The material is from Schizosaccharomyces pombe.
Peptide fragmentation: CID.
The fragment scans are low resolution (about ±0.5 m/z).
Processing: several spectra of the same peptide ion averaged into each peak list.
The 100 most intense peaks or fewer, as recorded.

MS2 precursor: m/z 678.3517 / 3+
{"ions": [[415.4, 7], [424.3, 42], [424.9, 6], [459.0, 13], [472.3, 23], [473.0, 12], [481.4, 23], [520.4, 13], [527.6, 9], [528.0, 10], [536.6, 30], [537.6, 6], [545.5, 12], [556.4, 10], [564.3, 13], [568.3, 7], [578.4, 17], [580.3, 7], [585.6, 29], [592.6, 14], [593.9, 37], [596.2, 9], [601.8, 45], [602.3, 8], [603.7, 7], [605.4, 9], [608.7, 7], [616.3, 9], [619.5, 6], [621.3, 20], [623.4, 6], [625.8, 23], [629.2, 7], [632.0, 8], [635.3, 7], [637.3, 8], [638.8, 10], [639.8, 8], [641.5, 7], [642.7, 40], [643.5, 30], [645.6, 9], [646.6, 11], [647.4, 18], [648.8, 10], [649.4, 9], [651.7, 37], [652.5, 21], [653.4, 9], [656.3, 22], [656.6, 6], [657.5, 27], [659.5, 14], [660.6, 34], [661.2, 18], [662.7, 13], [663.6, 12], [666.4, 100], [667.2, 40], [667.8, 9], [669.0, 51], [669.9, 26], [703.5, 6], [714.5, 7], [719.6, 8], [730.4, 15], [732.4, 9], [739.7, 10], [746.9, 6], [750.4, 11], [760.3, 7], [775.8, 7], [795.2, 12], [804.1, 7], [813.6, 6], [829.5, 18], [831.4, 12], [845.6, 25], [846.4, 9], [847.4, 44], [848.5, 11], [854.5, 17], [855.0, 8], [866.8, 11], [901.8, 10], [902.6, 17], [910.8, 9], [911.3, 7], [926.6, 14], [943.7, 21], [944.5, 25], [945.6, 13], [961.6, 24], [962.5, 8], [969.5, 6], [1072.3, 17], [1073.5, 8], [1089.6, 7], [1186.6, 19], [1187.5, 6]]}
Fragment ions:
578.4	y5
649.4	y6
750.4	y7
847.4	y8
424.3	y8++
961.6	y9
481.4	y9++
1089.6	y10
545.5	y10++
601.8	y11++
739.7	y13++
804.1	y14++
854.5	y15++
556.4	b5
703.5	b6
831.4	b7
944.5	b8
1186.6	b10
593.9	b10++
642.7	b11++
732.4	y7-H2O
848.5	y8 isotope
945.6	b8 isotope
962.5	y9 isotope
1187.5	b10 isotope
Candidate sequences:
1. VLLTEM[Oxidation]QIQNPTASC[Carbamidomethyl]IAK (almost certain)
Modified residues: oxidation on M6 and carbamidomethylation on C15; Explained intensity: 29%; Cleavages seen: 11 of 17; Protein match: T-complex protein 1 subunit zeta (cct6, O94515)